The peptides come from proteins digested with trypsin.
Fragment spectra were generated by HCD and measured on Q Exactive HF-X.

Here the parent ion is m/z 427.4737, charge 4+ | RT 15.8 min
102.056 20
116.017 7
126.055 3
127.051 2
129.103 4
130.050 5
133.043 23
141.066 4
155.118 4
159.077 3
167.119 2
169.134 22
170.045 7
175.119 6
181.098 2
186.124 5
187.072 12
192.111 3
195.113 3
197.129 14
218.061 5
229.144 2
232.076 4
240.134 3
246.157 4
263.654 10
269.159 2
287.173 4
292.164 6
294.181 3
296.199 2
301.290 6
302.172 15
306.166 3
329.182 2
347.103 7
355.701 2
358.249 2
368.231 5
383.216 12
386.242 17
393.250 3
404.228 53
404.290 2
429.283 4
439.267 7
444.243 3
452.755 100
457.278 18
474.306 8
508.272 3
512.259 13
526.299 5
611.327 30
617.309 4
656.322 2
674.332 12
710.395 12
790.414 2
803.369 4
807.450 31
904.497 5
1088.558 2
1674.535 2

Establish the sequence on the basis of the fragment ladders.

Precursor m/z 427.4737, charge 4+, neutral mass 1705.866 Da.

y-ion ladder, read starting at the C-terminus, from H2O plus a proton (19.018):
y1 175.119: +156.101 = R
y2 246.157: +71.038 = A
y3 383.216: +137.059 = H
y4 512.259: +129.043 = E
y5 611.327: +99.068 = V
y6 710.395: +99.068 = V
y7 807.450: +97.055 = P
y8 904.497: +97.047 = P
Remaining mass between the last y ion and MH+: 802.38 = an unassigned stretch

Starting from a proton (1.007), the b series reads from the N-terminus:
b2 186.124: +185.117 = perhaps G + K (order unknown)
b3 287.173: +101.049 = T
b4 386.242: +99.069 = V
b5 457.278: +71.036 = A
b6 617.309: +160.031 = C(+57.02)
b7 674.332: +57.023 = G
b8 803.369: +129.037 = E

From these steps alone: (185.117 Da)TVAC[+57.0215]GEPPVVEHAR.

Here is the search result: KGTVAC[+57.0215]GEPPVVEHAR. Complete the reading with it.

KG accounts for the 185.117 gap (calc. 185.116).
Calculated mass 1705.857 Da; observed 1705.866 Da.

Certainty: 0.99
Ion assignments: 175.119 [y1], 246.157 [y2], 383.216 [y3], 192.111 [y3^2], 512.259 [y4], 611.327 [y5], 306.166 [y5^2], 710.395 [y6], 355.701 [y6^2], 807.450 [y7], 404.228 [y7^2], 904.497 [y8], 452.755 [y8^2], 302.172 [y8^3], 186.124 [b2], 287.173 [b3], 386.242 [b4], 457.278 [b5], 229.144 [b5^2], 617.309 [b6], 674.332 [b7], 803.369 [b8], 444.243 [y8-17^2], 508.272 [y9-18^2], 269.159 [b3-18], 368.231 [b4-18], 439.267 [b5-18], 656.322 [b7-18], 358.249 [a4], 429.283 [a5], 141.066 [GT-18 internal], 159.077 [GT internal], 167.119 [PP-28 internal], 169.134 [PV-28 internal], 187.072 [GE internal], 195.113 [PP internal], 197.129 [PV internal], 218.061 [C[+57.0215]G internal], 232.076 [AC[+57.0215] internal], 294.181 [PPV internal], 296.199 [PVV internal], 329.182 [GTVA internal], 347.103 [C[+57.0215]GE internal], 393.250 [PPVV internal], 102.056 [E immonium], 133.043 [C(cam) immonium]